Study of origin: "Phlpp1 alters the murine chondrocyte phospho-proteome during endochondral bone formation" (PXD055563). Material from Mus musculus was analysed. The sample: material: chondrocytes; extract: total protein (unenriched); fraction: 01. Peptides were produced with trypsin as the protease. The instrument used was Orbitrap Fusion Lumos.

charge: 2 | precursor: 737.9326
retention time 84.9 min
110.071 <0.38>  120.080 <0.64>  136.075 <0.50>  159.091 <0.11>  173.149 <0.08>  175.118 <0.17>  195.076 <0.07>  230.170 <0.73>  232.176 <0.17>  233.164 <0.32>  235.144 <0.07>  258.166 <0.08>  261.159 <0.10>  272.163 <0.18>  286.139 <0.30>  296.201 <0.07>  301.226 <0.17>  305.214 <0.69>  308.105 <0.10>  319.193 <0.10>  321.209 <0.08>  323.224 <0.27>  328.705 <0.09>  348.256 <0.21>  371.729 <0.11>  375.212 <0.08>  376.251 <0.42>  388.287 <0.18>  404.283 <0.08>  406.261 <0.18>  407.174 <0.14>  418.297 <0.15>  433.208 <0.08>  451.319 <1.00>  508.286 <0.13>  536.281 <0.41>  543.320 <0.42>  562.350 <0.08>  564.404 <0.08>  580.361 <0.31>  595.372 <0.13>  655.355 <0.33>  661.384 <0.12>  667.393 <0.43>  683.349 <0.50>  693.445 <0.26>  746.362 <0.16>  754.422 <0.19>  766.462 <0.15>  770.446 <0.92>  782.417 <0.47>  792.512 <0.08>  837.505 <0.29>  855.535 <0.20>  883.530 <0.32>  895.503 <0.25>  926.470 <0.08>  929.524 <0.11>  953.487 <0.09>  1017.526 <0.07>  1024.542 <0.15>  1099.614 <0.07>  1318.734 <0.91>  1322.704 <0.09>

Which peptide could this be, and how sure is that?
[TMTpro]-AC[Carbamidomethyl]FVLEK[TMTpro]
Estimated confidence: confident, 99%

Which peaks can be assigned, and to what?
120.080 [F immonium] | 305.214 [intact tag] | 348.256 [a1] | 376.251 [b1] | 407.174 [internal-C[Carbamidomethyl]FV] | 451.319 [y1] | 508.286 [a2] | 536.281 [b2] | 562.350 [y2-H2O] | 580.361 [y2] | 655.355 [a3] | 683.349 [b3] | 693.445 [y3] | 754.422 [a4] | 782.417 [b4] | 792.512 [y4] | 895.503 [b5] | 1024.542 [b6] | 1099.614 [y6]

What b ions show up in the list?
b1, b2, b3, b4, b5 and b6.

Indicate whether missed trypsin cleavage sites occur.
Count: 0.